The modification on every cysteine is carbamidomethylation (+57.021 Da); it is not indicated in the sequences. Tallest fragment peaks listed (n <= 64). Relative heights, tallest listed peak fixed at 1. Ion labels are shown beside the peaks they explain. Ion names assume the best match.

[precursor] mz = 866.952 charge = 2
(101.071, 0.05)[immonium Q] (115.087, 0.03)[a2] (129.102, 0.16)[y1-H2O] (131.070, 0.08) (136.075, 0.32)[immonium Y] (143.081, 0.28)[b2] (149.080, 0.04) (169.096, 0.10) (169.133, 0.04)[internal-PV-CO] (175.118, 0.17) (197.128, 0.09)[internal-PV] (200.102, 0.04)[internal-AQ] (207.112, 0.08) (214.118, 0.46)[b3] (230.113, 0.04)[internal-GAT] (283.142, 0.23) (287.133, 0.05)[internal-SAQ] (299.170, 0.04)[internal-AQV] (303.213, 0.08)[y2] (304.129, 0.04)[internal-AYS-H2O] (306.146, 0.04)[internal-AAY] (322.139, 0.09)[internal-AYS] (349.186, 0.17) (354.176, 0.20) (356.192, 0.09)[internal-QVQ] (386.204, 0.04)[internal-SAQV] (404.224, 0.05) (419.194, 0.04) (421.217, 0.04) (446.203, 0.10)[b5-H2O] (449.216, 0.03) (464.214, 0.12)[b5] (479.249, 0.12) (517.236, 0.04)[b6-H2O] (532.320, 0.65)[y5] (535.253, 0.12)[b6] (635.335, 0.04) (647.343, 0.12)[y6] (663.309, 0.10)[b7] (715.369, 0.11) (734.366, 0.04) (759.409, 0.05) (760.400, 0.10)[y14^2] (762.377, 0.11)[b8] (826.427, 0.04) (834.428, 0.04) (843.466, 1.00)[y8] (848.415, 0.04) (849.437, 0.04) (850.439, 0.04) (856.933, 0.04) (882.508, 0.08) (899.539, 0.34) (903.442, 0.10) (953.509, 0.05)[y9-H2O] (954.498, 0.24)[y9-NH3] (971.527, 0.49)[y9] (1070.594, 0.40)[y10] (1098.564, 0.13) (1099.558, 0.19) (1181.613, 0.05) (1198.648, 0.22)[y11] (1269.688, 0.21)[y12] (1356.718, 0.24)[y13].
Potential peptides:
1) AAAYSAQVQPVDGATRK 0.99
PTMs: none
Formula: C74H121N23O25
Theoretical neutral mass: 1731.8904 Da
Backbone bonds with an ion: 11 of 16
Protein match: UPF0488 protein C8orf33 (C8orf33, Q9H7E9)
Taxon: Homo sapiens
Stretches of unproven order: P10-V11, G13-T15, R16-K17

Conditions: This one is from Homo sapiens. Experimental condition: run type: fraction series; strain: MHCC97H; material: cells; health: hepatocellular carcinoma; method: Q Exactive, data-dependent LC-MS/MS. Fragmented by HCD.